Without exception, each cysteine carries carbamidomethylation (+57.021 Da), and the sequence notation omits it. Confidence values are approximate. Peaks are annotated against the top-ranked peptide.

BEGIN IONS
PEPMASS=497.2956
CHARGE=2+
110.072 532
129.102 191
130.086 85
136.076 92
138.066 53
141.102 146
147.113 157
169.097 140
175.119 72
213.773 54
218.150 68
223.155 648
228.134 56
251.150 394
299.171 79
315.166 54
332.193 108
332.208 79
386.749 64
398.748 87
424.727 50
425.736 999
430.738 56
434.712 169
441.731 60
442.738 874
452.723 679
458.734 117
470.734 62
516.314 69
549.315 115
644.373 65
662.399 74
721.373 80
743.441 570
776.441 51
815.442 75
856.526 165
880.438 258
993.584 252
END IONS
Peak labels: 147.113 is y1 | 218.150 is y2 | 332.193 is y3 | 516.314 is y5 | 644.373 is y6 | 743.441 is y7 | 856.526 is y8 | 251.150 is b2 | 549.315 is b5 | 662.399 is b6 | 776.441 is b7 | 129.102 is y1-H2O | 130.086 is y1-NH3 | 315.166 is y3-NH3 | 332.208 is b3-H2O | 223.155 is a2 | 993.584 is prec | 228.134 is int(VQ) | 299.171 is int(VQA) | 110.072 is imm(H)
Possible sequences:
1) HIVQALNAK	almost certain, 99%
Theoretical neutral mass: 992.5767 Da
Bond coverage: 8 of 8
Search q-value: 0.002
Neutral mass: 992.577 Da
Residues the ladder does not order: none

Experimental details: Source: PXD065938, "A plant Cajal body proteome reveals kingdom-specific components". organism=Nicotiana benthamiana. Recorded for this sample: material: leaf; extract: streptavidin-enriched biotinylated proteins; treatment: biotin labelling; method: Q Exactive HF, top7; pooled peak list. Digestion enzyme: trypsin. Peaks come from MaxQuant's processed lists, in which most multiply charged fragments are given as 1+.